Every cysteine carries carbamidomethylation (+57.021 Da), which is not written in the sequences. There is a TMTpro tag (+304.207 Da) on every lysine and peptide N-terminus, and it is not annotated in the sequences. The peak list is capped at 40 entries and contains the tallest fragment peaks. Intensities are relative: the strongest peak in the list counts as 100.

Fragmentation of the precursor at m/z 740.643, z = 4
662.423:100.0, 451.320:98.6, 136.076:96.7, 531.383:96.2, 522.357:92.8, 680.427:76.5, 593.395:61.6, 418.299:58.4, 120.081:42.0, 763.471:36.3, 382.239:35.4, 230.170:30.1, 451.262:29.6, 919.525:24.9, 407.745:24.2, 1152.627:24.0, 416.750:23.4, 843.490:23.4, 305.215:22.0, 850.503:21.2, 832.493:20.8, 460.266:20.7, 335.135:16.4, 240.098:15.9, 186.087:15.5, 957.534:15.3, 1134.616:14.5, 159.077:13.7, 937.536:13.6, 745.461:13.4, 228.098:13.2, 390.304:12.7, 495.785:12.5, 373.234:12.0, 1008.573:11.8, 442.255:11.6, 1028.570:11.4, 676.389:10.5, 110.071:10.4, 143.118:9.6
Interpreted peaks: 451.320 y1+, 522.357 y2+, 593.395 y3+, 680.427 y4+, 843.490 y5+, 957.534 y6+, 1028.570 y7+, 418.299 b1+, 531.383 b2+, 662.423 b3+, 763.471 b4+, 850.503 b5+, 937.536 b6+, 1008.573 b7+, 1152.627 b9+, 745.461 b4-H2O+, 832.493 b5-H2O+, 919.525 b6-H2O+, 1134.616 b9-H2O+, 390.304 a1+, 159.077 internal SA, 186.087 internal GQ, 335.135 internal YGN, 120.081 immonium F, 136.076 immonium Y, 305.215 intact tag
Candidates, best first:
1. IIMTSSASGIYGNFGQANYSAAK, probability 99%
Mods: only the fixed ones
Molecular formula: C119[13C]14H209N29[15N]4O40S
Matched intensity: 80%
Protein match: Peroxisomal multifunctional enzyme type 2 (HSD17B4, P51659)
Position in protein: 146-168
Neutral mass: 2958.543 Da
Order not fixed by the main ion series: S8-G9, I10-Q16

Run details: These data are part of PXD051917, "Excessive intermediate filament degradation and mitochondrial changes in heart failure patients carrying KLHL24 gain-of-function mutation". Sampled organism(s): Homo sapiens. Proteins were digested with trypsin. The spectra come from Orbitrap Exploris 480, and fragmentation was by HCD.